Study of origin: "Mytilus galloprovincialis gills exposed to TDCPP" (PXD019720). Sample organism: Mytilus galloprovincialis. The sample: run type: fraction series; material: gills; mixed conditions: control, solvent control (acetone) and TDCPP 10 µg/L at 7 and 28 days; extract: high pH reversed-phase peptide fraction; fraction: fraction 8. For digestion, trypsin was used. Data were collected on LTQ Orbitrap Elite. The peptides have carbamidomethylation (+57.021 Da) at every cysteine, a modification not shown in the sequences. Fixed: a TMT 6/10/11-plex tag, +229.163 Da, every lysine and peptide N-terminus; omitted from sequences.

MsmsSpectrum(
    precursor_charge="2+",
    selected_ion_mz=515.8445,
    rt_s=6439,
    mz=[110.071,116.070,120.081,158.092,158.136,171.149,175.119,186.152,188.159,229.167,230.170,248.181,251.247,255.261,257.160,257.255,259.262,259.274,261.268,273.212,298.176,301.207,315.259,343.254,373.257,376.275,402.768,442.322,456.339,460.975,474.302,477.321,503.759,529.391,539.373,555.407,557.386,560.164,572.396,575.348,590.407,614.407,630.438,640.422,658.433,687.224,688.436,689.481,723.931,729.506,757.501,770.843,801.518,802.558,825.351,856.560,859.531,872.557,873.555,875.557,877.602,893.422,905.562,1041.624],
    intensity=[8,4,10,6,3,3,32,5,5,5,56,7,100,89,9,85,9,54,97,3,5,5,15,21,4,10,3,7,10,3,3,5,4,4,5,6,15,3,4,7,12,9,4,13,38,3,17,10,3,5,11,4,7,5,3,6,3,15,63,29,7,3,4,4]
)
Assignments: 158.092 -> y1-NH3, 175.119 -> y1, 230.170 -> tag ion, 257.160 -> y2-NH3, 315.259 -> a1, 343.254 -> b1, 373.257 -> y3, 456.339 -> b2, 474.302 -> y4, 529.391 -> a3, 539.373 -> b3-H2O, 557.386 -> b3, 575.348 -> y5, 630.438 -> a4, 640.422 -> b4-H2O, 658.433 -> b4, 688.436 -> y6, 729.506 -> a5, 757.501 -> b5
Candidate peptides:
  ILTTVVR, 0.99
Molecular formula: C44[13C]4H88N11[15N]O12 | Monoisotopic mass: 1029.6749 Da | Precursor mass error: -0.5 ppm | Intensity explained: 27% | Backbone bonds with an ion: 6 of 6 | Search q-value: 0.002 | Residues the ladder does not order: none